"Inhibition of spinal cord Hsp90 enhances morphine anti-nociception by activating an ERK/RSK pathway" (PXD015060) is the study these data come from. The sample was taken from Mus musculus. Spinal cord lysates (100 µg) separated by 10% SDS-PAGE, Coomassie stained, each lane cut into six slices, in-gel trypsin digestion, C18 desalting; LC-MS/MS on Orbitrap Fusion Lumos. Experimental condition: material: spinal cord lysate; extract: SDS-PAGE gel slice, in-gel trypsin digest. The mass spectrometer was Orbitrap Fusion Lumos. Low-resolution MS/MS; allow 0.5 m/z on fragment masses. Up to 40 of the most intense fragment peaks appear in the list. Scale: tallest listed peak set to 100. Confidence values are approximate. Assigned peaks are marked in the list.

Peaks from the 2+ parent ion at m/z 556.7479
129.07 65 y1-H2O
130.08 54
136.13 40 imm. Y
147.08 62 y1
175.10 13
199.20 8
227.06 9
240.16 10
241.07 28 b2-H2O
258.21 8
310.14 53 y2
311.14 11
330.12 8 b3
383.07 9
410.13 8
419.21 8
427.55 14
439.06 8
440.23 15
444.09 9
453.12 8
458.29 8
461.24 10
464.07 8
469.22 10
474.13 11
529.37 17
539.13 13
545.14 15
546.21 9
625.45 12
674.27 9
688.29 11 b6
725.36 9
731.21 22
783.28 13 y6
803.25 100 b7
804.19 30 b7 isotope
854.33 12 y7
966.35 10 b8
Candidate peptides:
#1 (ac)-SEASRDDYK: 0.99
Theoretical neutral mass: 1111.4782 Da
Precursor mass error: +2.8 ppm
Cleavages seen: 5 of 8
Protein: MIF4G domain-containing protein (Mif4gd, Q3UBZ5)
Location: 2-10
Order taken from the database: S1-E2, S4-D6